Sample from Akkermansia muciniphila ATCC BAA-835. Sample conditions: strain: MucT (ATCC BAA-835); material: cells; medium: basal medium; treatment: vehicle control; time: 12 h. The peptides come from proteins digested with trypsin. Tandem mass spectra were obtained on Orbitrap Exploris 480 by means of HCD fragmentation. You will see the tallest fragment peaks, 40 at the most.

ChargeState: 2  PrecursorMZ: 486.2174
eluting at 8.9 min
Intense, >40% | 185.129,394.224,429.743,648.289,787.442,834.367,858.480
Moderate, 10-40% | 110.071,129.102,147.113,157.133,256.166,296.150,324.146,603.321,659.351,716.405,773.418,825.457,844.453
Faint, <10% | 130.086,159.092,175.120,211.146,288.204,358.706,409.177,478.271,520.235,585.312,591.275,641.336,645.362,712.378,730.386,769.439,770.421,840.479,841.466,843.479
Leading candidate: HWGAGNC[+71.0371]R, probability 70%; something unlisted, probability 30%
Annotation: H immonium = 110.07 | W immonium = 159.09 | y1 = 175.12 | a2 = 296.15 | b2 = 324.15 | y7-NH3^2 = 409.18 | y4 = 520.24 | y5 = 591.28 | y6 = 648.29 | y7 = 834.37